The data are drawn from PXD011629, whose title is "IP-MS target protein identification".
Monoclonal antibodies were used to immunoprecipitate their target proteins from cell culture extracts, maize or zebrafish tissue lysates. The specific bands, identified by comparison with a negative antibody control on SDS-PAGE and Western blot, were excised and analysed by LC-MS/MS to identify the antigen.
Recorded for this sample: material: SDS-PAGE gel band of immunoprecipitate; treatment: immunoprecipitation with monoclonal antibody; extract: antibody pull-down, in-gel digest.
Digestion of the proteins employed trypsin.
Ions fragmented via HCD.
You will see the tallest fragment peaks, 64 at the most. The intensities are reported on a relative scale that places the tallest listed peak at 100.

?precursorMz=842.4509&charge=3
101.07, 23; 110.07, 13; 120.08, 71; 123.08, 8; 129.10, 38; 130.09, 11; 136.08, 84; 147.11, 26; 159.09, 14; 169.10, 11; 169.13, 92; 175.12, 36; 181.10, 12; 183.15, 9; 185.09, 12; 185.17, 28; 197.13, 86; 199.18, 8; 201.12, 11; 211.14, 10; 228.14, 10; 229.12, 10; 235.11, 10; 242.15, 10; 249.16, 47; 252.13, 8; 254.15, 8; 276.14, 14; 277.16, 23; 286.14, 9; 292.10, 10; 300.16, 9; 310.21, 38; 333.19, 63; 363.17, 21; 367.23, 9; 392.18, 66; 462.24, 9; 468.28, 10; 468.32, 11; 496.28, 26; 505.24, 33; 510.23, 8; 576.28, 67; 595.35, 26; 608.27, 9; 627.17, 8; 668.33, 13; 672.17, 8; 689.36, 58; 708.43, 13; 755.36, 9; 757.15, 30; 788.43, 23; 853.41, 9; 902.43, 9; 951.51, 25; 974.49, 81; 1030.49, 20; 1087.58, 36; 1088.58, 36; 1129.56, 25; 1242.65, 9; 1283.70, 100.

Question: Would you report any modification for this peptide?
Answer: Modifications to report: none.

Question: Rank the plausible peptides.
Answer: LYDLYSFQVIPVLGEVIAGDWK
Match probability: 99%

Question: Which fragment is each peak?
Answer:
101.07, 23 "Imm-Q"; 110.07, 13 "none"; 120.08, 71 "Imm-F"; 123.08, 8 "none"; 129.10, 38 "y(1)-H2O"; 130.09, 11 "y(1)-NH3"; 136.08, 84 "Imm-Y"; 147.11, 26 "y(1)"; 159.09, 14 "Imm-W"; 169.10, 11 "none"; 169.13, 92 "int PV-CO"; 175.12, 36 "none"; 181.10, 12 "none"; 183.15, 9 "int IP-CO"; 185.09, 12 "none"; 185.17, 28 "none"; 197.13, 86 "int PV"; 199.18, 8 "none"; 201.12, 11 "int DL-CO"; 211.14, 10 "int IP"; 228.14, 10 "int QV"; 229.12, 10 "int DL"; 235.11, 10 "int SF"; 242.15, 10 "int IAG"; 249.16, 47 "a(2)"; 252.13, 8 "none"; 254.15, 8 "none"; 276.14, 14 "int FQ"; 277.16, 23 "b(2)"; 286.14, 9 "int GEV"; 292.10, 10 "none"; 300.16, 9 "int LGE"; 310.21, 38 "int VIP"; 333.19, 63 "y(2)"; 363.17, 21 "int SFQ"; 367.23, 9 "int PVLG"; 392.18, 66 "b(3)"; 462.24, 9 "int SFQV"; 468.28, 10 "none"; 468.32, 11 "none"; 496.28, 26 "int PVLGE"; 505.24, 33 "y(4)"; 510.23, 8 "none"; 576.28, 67 "y(5)"; 595.35, 26 "int PVLGEV"; 608.27, 9 "none"; 627.17, 8 "none"; 668.33, 13 "b(5)"; 672.17, 8 "none"; 689.36, 58 "y(6)"; 708.43, 13 "none"; 755.36, 9 "b(6)"; 757.15, 30 "none"; 788.43, 23 "y(7)"; 853.41, 9 "none"; 902.43, 9 "b(7)"; 951.51, 25 "none"; 974.49, 81 "y(9)"; 1030.49, 20 "b(8)"; 1087.58, 36 "y(10)"; 1088.58, 36 "y(10) M+1"; 1129.56, 25 "b(9)"; 1242.65, 9 "b(10)"; 1283.70, 100 "y(12)".

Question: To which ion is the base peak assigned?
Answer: m/z 1283.70 is due to y(12), that is, the last 12 residues (PVLGEVIAGDWK), charge 1+.

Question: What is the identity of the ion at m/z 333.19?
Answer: The peak at m/z 333.19 is the ion y(2), which here means the last 2 residues (WK), charge 1+.